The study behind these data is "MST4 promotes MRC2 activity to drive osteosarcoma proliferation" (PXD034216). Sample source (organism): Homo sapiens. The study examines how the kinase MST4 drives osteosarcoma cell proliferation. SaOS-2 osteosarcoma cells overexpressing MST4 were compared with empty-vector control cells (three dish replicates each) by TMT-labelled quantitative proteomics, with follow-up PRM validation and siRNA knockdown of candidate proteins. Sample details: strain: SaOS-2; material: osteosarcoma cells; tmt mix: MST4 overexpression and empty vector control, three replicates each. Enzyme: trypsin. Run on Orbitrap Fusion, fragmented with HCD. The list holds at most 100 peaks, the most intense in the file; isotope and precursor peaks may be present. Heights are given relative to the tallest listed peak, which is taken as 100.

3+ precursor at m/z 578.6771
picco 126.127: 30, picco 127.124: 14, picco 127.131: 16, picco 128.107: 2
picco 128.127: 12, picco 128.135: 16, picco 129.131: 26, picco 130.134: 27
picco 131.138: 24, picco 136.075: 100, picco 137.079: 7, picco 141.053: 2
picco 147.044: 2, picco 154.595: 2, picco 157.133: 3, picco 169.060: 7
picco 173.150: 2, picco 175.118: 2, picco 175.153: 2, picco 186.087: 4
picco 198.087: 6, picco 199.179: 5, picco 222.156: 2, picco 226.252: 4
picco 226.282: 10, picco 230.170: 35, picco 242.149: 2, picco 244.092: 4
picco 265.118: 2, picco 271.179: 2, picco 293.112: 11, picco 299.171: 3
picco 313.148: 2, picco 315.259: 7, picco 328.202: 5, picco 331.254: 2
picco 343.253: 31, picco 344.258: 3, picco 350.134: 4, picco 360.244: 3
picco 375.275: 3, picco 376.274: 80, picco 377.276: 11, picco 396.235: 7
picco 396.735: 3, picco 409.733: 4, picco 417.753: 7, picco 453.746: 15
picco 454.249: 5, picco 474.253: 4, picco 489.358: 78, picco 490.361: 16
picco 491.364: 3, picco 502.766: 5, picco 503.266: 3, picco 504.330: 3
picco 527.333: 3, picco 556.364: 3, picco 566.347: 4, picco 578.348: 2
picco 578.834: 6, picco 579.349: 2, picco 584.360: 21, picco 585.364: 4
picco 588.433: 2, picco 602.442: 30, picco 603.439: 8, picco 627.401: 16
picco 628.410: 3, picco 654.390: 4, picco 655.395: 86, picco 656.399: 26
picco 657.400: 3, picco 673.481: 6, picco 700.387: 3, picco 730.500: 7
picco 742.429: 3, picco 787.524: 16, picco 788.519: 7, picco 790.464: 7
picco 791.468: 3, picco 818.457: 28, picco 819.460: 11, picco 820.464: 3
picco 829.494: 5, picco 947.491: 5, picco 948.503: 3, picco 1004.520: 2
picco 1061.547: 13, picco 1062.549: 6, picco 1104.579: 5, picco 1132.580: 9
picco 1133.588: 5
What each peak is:
376.274  y1
489.358  y2
602.442  y3
673.481  y4
730.500  y5
787.524  y6
343.253  b1
527.333  b3
584.360  b4
655.395  b5
818.457  b6
1004.520  b8
1061.547  b9
1132.580  b10
566.347  b4-H2O
315.259  a1
556.364  a4
627.401  a5
790.464  a6
1104.579  a10
186.087  internal-GGA
242.149  internal-GAL
244.092  internal-EGG
265.118  internal-YE-CO
293.112  internal-YE
299.171  internal-GGAL
313.148  internal-PSGA
350.134  internal-YEG
136.075  immonium Y
230.170  cleaved tag
126.127  reporter ion
127.124  reporter ion
127.131  reporter ion
128.127  reporter ion
128.135  reporter ion
129.131  reporter ion
130.134  reporter ion
131.138  reporter ion
137.079  immonium Y 13C
344.258  b1 13C
377.276  y1 13C
490.361  y2 13C
491.364  y2 13C2
585.364  b4 13C
628.410  a5 13C
656.399  b5 13C
657.400  b5 13C2
791.468  a6 13C
819.460  b6 13C
820.464  b6 13C2
1062.549  b9 13C
1133.588  b10 13C
Hits:
1. [TMT6plex]-LPSGAYEGGALIK[TMT6plex] (prob. 99%)
PTMs: a TMT 6/10/11-plex tag on the N-terminus and a TMT 6/10/11-plex tag on K13; Explained intensity: 84%; Bonds covered: 11 of 12; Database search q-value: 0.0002; Protein: Chromodomain-helicase-DNA-binding protein 3 (CHD3, Q12873); Location: 1045-1057; Species: Homo sapiens; Measured neutral mass: 1733.009 Da; Order not shown by the fragments: P2-S3